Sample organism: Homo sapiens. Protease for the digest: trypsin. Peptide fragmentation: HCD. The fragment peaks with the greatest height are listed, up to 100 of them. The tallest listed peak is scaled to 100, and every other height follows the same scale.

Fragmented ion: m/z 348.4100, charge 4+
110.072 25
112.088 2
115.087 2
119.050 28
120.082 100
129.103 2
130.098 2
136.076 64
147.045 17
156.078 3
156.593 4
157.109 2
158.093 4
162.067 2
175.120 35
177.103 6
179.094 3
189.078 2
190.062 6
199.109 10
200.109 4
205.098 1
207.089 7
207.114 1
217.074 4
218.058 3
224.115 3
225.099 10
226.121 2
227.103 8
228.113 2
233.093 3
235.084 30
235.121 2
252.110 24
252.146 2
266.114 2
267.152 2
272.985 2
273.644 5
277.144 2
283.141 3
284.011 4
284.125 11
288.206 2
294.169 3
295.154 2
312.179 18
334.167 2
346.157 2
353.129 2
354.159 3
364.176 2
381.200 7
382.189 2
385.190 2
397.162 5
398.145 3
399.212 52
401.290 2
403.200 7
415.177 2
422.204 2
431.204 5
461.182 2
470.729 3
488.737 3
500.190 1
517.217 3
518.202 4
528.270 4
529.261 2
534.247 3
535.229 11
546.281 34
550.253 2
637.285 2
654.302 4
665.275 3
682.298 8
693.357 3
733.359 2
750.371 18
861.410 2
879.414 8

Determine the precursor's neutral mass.
Result 1389.611 Da; calc: (m/z − 1.00728) × 4.

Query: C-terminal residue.
R, that is, arginine.

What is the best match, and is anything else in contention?
YNHPQ(+0.98)GFFSHR (prob. 0.90)

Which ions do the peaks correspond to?
110.072 (immonium H), 112.088 (immonium R-NH3), 120.082 (immonium F), 136.076 (immonium Y), 156.593 (y2^2), 157.109 (y1-H2O), 158.093 (y1-NH3), 175.120 (y1), 177.103 (GF-CO internal), 199.109 (PQ(+0.98)-CO internal), 200.109 (y3^2), 205.098 (GF internal), 207.089 (SH-H2O internal), 224.115 (NH-CO internal), 225.099 (SH internal), 227.103 (PQ(+0.98) internal), 235.121 (HP internal), 252.110 (NH internal), 273.644 (y4^2), 284.125 (PQ(+0.98)G internal), 294.169 (y2-H2O), 295.154 (y2-NH3), 312.179 (y2), 381.200 (y3-H2O), 382.189 (y3-NH3), 397.162 (b3-H2O), 398.145 (b3-NH3), 399.212 (y3), 415.177 (b3), 431.204 (y7-H2O^2), 488.737 (y8^2), 528.270 (y4-H2O), 546.281 (y4), 750.371 (y6), 861.410 (y7-H2O), 879.414 (y7)

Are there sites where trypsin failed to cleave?
Zero.

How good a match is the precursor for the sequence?
Since the calculated m/z is 348.4126, the error works out to -7.6 ppm.